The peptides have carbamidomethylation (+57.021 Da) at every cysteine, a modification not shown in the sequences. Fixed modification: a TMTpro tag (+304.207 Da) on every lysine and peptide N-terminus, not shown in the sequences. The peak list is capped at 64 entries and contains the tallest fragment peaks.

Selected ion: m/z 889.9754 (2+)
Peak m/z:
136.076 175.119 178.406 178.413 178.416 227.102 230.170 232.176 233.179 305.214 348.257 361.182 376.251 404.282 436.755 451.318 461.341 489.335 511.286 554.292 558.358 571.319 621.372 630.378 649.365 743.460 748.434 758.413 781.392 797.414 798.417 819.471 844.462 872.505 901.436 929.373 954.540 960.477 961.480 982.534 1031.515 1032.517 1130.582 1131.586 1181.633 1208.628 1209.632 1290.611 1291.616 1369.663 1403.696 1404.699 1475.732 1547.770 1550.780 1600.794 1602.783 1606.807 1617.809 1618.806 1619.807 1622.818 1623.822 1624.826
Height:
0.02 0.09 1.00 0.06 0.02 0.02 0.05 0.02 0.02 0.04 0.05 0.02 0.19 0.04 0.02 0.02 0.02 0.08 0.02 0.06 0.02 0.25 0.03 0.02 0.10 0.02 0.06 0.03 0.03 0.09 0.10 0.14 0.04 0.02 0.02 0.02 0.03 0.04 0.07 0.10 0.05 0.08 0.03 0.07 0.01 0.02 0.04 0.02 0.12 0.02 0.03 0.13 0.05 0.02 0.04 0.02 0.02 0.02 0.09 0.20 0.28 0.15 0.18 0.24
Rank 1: ALCVAYPEPLGER (confident)
Molecular formula: C73[13C]7H128N18[15N]2O23S | Explained intensity: 31% | Bonds covered: 9 of 12 | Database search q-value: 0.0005 | Protein match: Cullin-2 (CUL2, Q13617) | Protein positions: 44-56 | Precursor neutral mass: 1777.936 Da | Residues the ladder does not order: P7-E8, P9-L10, G11-E12
Labelled peaks:
175.119 y1 +R
361.182 y3 +GE
571.319 y5 +PL
797.414 y7 +PE
960.477 y8 +Y
1031.515 y9 +A
1130.582 y10 +V
1290.611 y11 +C
1403.696 y12 +L
376.251 b1 +A
489.335 b2 +L
649.365 b3 +C
748.434 b4 +V
819.471 b5 +A
982.534 b6 +Y
1208.628 b8 +PE
554.292 y5-NH3
348.257 a1
461.341 a2
621.372 a3
954.540 a6
136.076 Y immonium
305.214 tag ion

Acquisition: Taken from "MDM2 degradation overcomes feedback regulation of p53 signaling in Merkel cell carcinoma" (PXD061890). The sample was sourced from Homo sapiens. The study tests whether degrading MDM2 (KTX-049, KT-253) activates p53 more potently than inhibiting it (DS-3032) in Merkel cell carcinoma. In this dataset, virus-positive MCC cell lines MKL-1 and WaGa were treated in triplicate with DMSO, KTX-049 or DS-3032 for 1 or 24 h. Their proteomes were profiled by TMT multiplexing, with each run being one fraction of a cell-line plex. The digest was prepared with trypsin. The instrument in this experiment was Orbitrap Fusion Lumos; ions were fragmented by HCD.